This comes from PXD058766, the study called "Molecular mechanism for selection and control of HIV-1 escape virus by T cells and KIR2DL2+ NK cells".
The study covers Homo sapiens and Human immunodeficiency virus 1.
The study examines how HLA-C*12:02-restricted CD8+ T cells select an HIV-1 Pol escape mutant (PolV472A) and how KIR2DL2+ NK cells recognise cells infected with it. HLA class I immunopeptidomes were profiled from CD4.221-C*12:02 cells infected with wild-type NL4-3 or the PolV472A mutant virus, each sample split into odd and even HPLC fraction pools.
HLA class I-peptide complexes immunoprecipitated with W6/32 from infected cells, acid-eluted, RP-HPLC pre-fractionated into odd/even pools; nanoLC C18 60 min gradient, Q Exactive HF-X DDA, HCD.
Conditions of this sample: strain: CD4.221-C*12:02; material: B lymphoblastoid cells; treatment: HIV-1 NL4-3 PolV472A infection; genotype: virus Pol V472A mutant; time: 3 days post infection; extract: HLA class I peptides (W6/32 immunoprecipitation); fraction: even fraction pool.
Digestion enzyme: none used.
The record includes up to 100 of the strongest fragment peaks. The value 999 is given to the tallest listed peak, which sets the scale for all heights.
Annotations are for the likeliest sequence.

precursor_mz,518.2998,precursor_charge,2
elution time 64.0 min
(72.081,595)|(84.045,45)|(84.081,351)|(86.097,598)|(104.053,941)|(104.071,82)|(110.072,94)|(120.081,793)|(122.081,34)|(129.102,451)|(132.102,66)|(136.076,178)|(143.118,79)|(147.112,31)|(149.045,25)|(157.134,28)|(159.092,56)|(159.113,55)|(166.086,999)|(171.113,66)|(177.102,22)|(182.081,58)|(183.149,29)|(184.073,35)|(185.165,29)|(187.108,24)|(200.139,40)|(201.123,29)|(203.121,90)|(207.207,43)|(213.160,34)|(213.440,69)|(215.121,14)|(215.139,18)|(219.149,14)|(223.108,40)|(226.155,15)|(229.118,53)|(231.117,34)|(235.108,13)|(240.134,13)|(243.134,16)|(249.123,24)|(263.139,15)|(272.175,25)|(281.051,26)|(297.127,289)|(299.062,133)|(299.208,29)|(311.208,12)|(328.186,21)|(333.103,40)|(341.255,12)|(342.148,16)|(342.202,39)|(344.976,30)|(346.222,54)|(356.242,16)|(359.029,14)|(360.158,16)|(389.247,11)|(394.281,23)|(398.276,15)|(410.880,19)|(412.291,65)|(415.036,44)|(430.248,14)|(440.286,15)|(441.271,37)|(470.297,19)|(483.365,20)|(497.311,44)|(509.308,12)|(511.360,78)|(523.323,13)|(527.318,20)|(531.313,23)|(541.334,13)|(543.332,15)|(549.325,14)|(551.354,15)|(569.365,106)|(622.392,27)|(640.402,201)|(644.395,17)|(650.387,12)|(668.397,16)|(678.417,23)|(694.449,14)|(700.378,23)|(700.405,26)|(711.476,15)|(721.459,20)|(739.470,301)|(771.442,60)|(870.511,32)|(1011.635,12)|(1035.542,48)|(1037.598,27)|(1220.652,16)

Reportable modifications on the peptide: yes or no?
None to report.

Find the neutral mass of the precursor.
Result 1034.585 Da; calc: (m/z − 1.00728) × 2.

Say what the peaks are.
{"y(1) +F": 166.086, "y(2) +M": 297.127, "b(2) +VA": 171.113, "b(3) +K": 299.208, "b(4) +L": 412.291, "b(5) +V": 511.360, "b(6) +E": 640.402, "b(7) +V": 739.470, "b(8) +M": 870.511, "b(4)-H2O": 394.281, "b(6)-H2O": 622.392, "b(7)-H2O": 721.459, "a(2)": 143.118, "a(5)": 483.365, "a(7)": 711.476, "internal-LV-CO": 185.165, "internal-AK": 200.139, "internal-VE-CO": 201.123, "internal-VM-CO": 203.121, "internal-LV": 213.160, "internal-VE": 229.118, "internal-VM": 231.117, "internal-VEV": 328.186, "internal-KLV": 341.255, "internal-EVM-H2O": 342.148, "internal-LVE": 342.202, "internal-EVM": 360.158, "internal-LVEV": 441.271, "internal-KLVE": 470.297, "imm(V)": 72.081, "imm(E-H2O)": 84.045, "imm(K-NH3)": 84.081, "imm(L/I)": 86.097, "imm(M)": 104.053, "imm(F)": 120.081}

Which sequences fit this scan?
VAKLVEVMF (confident, 99%)

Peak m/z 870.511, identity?
m/z 870.511 is b(8): the first 8 residues (VAKLVEVM), charge 1+.

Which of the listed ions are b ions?
b2, b3, b4, b5, b6, b7 and b8.

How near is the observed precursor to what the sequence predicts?
The calculated m/z equals 518.2990; accordingly, the error equals +1.6 ppm.

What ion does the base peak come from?
Identity of m/z 166.086: y(1) - the last residue (F), charge 1+.